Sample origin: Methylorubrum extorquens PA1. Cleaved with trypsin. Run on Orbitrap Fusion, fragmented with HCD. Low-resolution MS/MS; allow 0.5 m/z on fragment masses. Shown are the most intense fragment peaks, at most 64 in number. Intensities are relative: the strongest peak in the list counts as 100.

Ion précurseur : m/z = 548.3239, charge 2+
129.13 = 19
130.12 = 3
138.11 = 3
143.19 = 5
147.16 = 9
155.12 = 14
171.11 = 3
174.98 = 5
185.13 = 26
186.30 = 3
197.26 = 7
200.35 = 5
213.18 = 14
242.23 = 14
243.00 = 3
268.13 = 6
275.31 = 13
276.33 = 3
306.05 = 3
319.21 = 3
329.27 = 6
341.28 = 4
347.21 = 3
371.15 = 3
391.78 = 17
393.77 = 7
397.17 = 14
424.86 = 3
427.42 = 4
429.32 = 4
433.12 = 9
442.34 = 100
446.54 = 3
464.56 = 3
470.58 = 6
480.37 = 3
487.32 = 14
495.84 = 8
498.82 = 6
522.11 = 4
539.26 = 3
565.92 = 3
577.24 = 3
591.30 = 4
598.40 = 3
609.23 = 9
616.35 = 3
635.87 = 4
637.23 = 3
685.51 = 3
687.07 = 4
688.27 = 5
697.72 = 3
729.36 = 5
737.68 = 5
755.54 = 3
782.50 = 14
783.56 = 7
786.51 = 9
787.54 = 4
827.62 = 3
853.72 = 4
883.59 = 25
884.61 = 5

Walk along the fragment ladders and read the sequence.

The precursor m/z of 548.3239 at charge 2+ translates to a neutral mass of 1094.633 Da.

For the y series, read from the C-terminus and start from water plus a proton (19.018):
y1 147.16: +128.14 = K/Q
y2 275.31: +128.15 = K/Q
y4 487.32: +212.01 = perhaps D + P, or L/I + V (order unknown)
y5 616.35: +129.03 = E
y6 729.36: +113.01 = L/I
y7 786.51: +57.15 = G
y8 883.59: +97.08 = P
From the final y ion to the full peptide (MH+): 212.05 = perhaps D + P, or L/I + V (order unknown)

In the b series, reading runs from the N-terminus and begins at a proton (1.007):
b2 213.18: +212.17 = perhaps D + P, or L/I + V (order unknown)
b? 480.37: +267.19 = an open gap

What the steps support is <212.17>PGLE<212.01>(K/Q)(K/Q); they leave the rest open. Each L may be isoleucine.

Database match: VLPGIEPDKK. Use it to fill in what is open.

212.17: VL, 212.152 by calculation
212.01: PD, 212.080 by calculation
Calculated mass 1094.634 Da; observed 1094.633 Da.

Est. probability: 0.99
Ion assignments: 129.13: y1-H2O, 147.16: y1, 185.13: a2, 213.18: b2, 275.31: y2, 393.77: y7 2+, 442.34: y8 2+, 480.37: b5, 487.32: y4, 591.30: b6-H2O, 598.40: y5-H2O, 616.35: y5, 729.36: y6, 786.51: y7, 787.54: y7 isotope, 883.59: y8, 884.61: y8 isotope